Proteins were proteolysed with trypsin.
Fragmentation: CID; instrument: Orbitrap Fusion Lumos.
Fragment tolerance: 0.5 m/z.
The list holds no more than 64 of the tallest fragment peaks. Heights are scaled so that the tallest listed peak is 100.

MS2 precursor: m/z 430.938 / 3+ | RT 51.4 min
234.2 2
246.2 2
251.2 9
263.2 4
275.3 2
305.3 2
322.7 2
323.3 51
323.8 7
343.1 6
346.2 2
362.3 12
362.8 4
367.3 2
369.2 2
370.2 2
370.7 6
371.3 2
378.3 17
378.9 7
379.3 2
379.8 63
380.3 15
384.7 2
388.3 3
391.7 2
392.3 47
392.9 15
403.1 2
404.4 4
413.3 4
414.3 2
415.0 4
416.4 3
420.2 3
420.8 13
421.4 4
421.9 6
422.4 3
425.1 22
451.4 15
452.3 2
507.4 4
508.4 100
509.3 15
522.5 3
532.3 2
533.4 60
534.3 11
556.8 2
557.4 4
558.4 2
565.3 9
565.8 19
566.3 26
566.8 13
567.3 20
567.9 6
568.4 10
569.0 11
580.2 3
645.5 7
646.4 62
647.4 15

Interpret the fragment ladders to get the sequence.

The neutral mass calculated from the precursor m/z 430.938 and charge 3+ is 1289.792 Da.

b series read N-terminus first; origin at a proton (1.007):
b1 362.3: +361.3 = G with the terminal +304.21
b 533.4: +171.1 = a gap consistent with G + N
b 646.4: +113.0 = L/I
Delta (MH+ - H2O - last b): 626.4 = a gap (residues unknown)

Combined: [TMTpro]-G[171.1]L[626.4]. These steps give only the mass of each gap. Any L could be I.

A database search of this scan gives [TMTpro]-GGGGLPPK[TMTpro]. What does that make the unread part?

171.1: GGG, 171.064 by calculation
626.4: PPK[TMTpro], 626.408 by calculation
The peptide's calculated mass is 1289.795 Da.

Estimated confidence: strong
Annotated peaks: 362.3 -> b1 | 379.8 -> y4++ | 420.8 -> b7++ | 425.1 -> precursor-H2O+++ | 451.4 -> y1 | 452.3 -> y1 13C | 533.4 -> b4 | 534.3 -> b4 13C | 645.5 -> y3 | 646.4 -> b5 | 647.4 -> b5 13C